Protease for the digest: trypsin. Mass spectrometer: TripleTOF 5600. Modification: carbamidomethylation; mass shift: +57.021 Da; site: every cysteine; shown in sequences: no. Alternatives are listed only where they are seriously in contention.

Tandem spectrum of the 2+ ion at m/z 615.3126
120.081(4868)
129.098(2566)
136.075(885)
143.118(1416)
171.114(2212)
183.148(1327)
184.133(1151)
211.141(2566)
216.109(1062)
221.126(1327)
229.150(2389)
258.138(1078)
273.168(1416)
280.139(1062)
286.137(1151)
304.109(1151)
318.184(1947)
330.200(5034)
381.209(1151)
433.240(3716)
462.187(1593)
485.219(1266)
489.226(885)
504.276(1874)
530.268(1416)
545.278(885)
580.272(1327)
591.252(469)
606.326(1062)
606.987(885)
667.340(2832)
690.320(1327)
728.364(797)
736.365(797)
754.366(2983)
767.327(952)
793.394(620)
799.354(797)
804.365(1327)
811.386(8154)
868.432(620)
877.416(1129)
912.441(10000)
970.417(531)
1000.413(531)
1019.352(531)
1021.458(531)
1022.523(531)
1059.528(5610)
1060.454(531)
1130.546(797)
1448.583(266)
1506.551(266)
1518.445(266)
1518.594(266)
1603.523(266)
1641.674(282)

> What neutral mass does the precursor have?
Computed: 1228.611 Da. Method: (m/z − 1.00728) × 2.

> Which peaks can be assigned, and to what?
mz,ion
433.240,y4
504.276,y5 +A
667.340,y6 +Y
754.366,y7 +S
811.386,y8 +G
912.441,y9 +T
1059.528,y10 +F
530.268,y10 2+
1130.546,y11 +A
171.114,b2 +VA
318.184,b3 +F
736.365,y7-H2O
793.394,y8-H2O
545.278,b6-H2O
143.118,a2
120.081,imm F
136.075,imm Y

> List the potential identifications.
1. VAFTGSYATGQK	99%

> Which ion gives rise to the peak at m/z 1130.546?
The signal at m/z 1130.546 is annotated y11: the last 11 residues (AFTGSYATGQK), charge 1+.

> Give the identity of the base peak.
The ion y9 gives the peak at m/z 912.441; it corresponds to the last 9 residues (TGSYATGQK), charge 1+.

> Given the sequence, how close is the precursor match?
m/z calculated: 615.3117. Resulting error: +1.5 ppm.